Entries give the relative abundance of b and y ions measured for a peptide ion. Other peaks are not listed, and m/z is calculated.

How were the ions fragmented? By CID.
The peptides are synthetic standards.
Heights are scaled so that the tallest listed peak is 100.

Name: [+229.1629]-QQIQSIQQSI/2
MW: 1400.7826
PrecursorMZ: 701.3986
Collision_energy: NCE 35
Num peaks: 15
347.193 8 y_3
358.229 2 b_1
475.251 34 y_4
486.287 5 b_2
588.335 7 y_5
599.371 19 b_3
675.367 22 y_6
727.430 32 b_4
803.426 14 y_7
814.462 8 b_5
916.510 3 y_8
927.546 100 b_6
1044.568 2 y_9
1055.605 31 b_7
1183.663 3 b_8

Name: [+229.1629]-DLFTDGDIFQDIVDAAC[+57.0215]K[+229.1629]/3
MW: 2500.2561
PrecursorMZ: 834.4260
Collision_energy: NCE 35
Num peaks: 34
304.175 2 y_3^2+
339.694 1 y_4^2+
345.197 3 b_1
376.276 39 y_1
446.742 3 y_6^2+
458.281 9 b_2
503.284 3 y_7^2+
536.306 100 y_2
560.797 1 y_8^2+
605.350 9 b_3
607.344 47 y_3
624.826 3 y_9^2+
678.381 22 y_4
698.361 6 y_10^2+
706.397 6 b_4
754.903 4 y_11^2+
793.408 47 y_5
812.416 37 y_12^2+
821.424 9 b_5
840.927 2 y_13^2+
878.446 2 b_6
892.476 21 y_6
948.964 22 y_15^2+
993.473 7 b_7
1005.560 4 y_7
1079.040 2 y_17^2+
1106.557 25 b_8
1120.587 4 y_8
1248.646 2 y_9
1253.625 12 b_9
1381.684 4 b_10
1395.714 1 y_10
1496.711 9 b_11
1609.795 3 b_12

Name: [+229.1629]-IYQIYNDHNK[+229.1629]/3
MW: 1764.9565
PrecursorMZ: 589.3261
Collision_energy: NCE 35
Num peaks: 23
188.642 1 y_1^2+
314.192 50 y_3^2+
343.254 8 b_1
371.706 13 y_4^2+
376.276 42 y_1
428.727 19 y_5^2+
490.319 100 y_2
506.318 11 b_2
510.259 21 y_6^2+
566.801 10 y_7^2+
627.378 29 y_3
630.830 2 y_8^2+
634.376 35 b_3
638.830 43 b_8^2+
695.851 46 b_9^2+
712.362 20 y_9^2+
742.405 17 y_4
747.460 54 b_4
856.447 15 y_5
910.524 19 b_5
1019.511 11 y_6
1024.567 11 b_6
1139.593 28 b_7

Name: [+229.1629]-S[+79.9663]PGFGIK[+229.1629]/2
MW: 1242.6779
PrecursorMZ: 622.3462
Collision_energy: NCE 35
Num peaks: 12
376.276 13 y_1
397.169 44 b_1
424.266 1 y_6^2+
489.360 4 y_2
546.381 16 y_3
551.243 5 b_3
693.450 6 y_4
698.311 9 b_4
750.471 2 y_5
755.333 3 b_5
847.524 100 y_6
868.417 7 b_6

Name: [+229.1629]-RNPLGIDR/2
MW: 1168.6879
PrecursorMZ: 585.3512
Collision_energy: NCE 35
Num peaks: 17
175.119 18 y_1
230.629 3 y_4^2+
290.146 2 y_2
355.729 1 b_4^2+
384.240 1 b_5^2+
386.271 8 b_1
403.230 2 y_3
440.782 2 b_6^2+
498.295 46 b_7^2+
500.314 15 b_2
573.336 3 y_5
670.388 15 y_6
710.451 1 b_4
767.473 5 b_5
784.431 10 y_7
880.557 4 b_6
995.584 100 b_7

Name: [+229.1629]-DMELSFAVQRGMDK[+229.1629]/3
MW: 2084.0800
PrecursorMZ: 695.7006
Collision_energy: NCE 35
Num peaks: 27
340.186 1 y_4^2+
345.197 10 b_1
376.276 50 y_1
418.237 2 y_5^2+
476.238 6 b_2
482.266 2 y_6^2+
491.303 9 y_2
531.800 3 y_7^2+
567.319 3 y_8^2+
605.280 15 b_3
622.343 5 y_3
640.853 4 y_9^2+
679.365 24 y_4
684.369 10 y_10^2+
703.869 7 b_10^2+
718.364 5 b_4
732.379 5 b_11^2+
740.911 29 y_11^2+
797.900 3 b_12^2+
805.396 16 b_5
855.413 100 b_13^2+
870.952 25 y_13^2+
952.465 4 b_6
1023.502 11 b_7
1062.593 1 y_7
1122.570 6 b_8
1250.629 1 b_9

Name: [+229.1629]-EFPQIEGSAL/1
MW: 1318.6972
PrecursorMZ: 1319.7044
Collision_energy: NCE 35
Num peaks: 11
506.281 23 b_2
589.319 1 y_6
603.334 4 b_3
731.393 33 b_4
814.430 22 y_8
844.477 39 b_5
961.499 19 y_9
973.519 74 b_6
1030.541 19 b_7
1117.573 55 b_8
1188.610 100 b_9

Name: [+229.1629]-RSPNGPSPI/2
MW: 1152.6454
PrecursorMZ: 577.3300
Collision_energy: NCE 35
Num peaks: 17
229.155 100 y_2
316.187 7 y_3
342.703 24 b_4^2+
371.214 21 b_5^2+
386.271 24 b_1
413.239 10 y_4
419.740 21 b_6^2+
463.256 100 b_7^2+
470.261 10 y_5
473.303 14 b_2
511.783 31 b_8^2+
570.356 7 b_3
681.357 38 y_7
684.399 28 b_4
741.421 21 b_5
768.389 17 y_8
925.505 41 b_7

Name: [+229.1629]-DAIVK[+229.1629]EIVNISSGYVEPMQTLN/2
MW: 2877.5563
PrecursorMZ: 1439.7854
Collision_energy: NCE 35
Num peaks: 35
416.234 2 b_2
475.251 2 y_4
529.318 4 b_3
628.387 6 b_4
703.344 36 y_6
821.003 9 b_11^2+
832.387 10 y_7
864.519 3 b_12^2+
893.030 10 b_13^2+
931.455 4 y_8
974.561 21 b_14^2+
985.645 18 b_5
1024.096 36 b_15^2+
1088.617 63 b_16^2+
1094.519 2 y_9
1114.687 40 b_6
1137.143 11 b_17^2+
1151.540 4 y_10
1175.630 5 y_19^2+
1202.664 20 b_18^2+
1227.771 47 b_7
1238.572 4 y_11
1266.693 41 b_19^2+
1317.217 23 b_20^2+
1325.604 19 y_12
1326.840 78 b_8
1373.759 32 b_21^2+
1440.883 26 b_9
1552.731 12 y_14
1553.967 100 b_10
1640.999 27 b_11
1651.800 2 y_15
1728.031 12 b_12
1785.052 11 b_13
1948.116 29 b_14

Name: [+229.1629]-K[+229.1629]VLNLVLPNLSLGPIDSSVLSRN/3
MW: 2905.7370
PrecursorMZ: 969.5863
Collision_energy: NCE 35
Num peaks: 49
376.194 3 y_3
400.294 4 b_3^2+
439.222 2 y_8^2+
457.315 21 b_4^2+
489.278 2 y_4
513.857 31 b_5^2+
544.291 2 y_10^2+
563.392 86 b_6^2+
572.801 4 y_11^2+
587.428 5 b_1
588.346 4 y_5
619.934 100 b_7^2+
629.344 2 y_12^2+
672.859 1 y_13^2+
675.378 7 y_6
686.497 5 b_2
725.482 17 b_9^2+
729.402 3 y_14^2+
762.410 14 y_7
782.024 14 b_10^2+
786.423 5 y_15^2+
799.581 7 b_3
825.540 36 b_11^2+
834.949 39 y_16^2+
877.437 14 y_8
882.082 30 b_12^2+
891.491 9 y_17^2+
910.592 51 b_13^2+
913.624 11 b_4
941.026 10 y_18^2+
959.119 2 b_14^2+
1015.661 8 b_15^2+
1026.708 5 b_5
1073.174 11 b_16^2+
1087.574 31 y_10
1116.690 5 b_17^2+
1125.776 26 b_6
1144.596 52 y_11
1160.206 8 b_18^2+
1209.740 6 b_19^2+
1238.860 64 b_7
1257.680 13 y_12
1266.282 7 b_20^2+
1309.798 7 b_21^2+
1344.712 18 y_13
1449.956 1 b_9
1650.072 1 b_11
1668.891 12 y_16
1781.976 3 y_17

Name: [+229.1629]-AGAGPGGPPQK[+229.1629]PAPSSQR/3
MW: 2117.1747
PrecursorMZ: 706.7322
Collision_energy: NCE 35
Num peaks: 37
301.207 6 b_1
303.178 1 y_2
358.229 7 b_2
390.210 1 y_3
429.266 9 b_3
477.242 1 y_4
486.287 15 b_4
550.325 7 y_8^2+
574.294 14 y_5
583.340 2 b_5
614.354 1 y_9^2+
640.362 7 b_6
645.331 3 y_6
662.880 10 y_10^2+
688.906 100 b_11^2+
697.383 26 b_7
711.407 2 y_11^2+
737.433 2 b_12^2+
739.917 10 y_12^2+
742.384 57 y_7
768.428 4 y_13^2+
772.951 31 b_13^2+
794.436 1 b_8
816.955 17 y_14^2+
821.477 1 b_14^2+
845.465 27 y_15^2+
864.994 4 b_15^2+
880.984 9 y_16^2+
908.510 3 b_16^2+
909.495 32 y_17^2+
972.539 17 b_17^2+
1019.547 4 b_10
1099.642 4 y_8
1324.753 5 y_10
1376.805 2 b_11
1421.806 1 y_11
1478.828 1 y_12

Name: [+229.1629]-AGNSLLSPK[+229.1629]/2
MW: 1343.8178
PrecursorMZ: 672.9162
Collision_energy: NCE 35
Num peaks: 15
301.207 7 b_1
358.229 5 b_2
376.276 24 y_1
437.284 1 y_6^2+
472.272 19 b_3
473.328 100 y_2
559.304 31 b_4
560.361 45 y_3
785.472 44 b_6
786.529 19 y_5
872.504 57 b_7
873.561 24 y_6
969.557 2 b_8
987.604 7 y_7
1044.625 11 y_8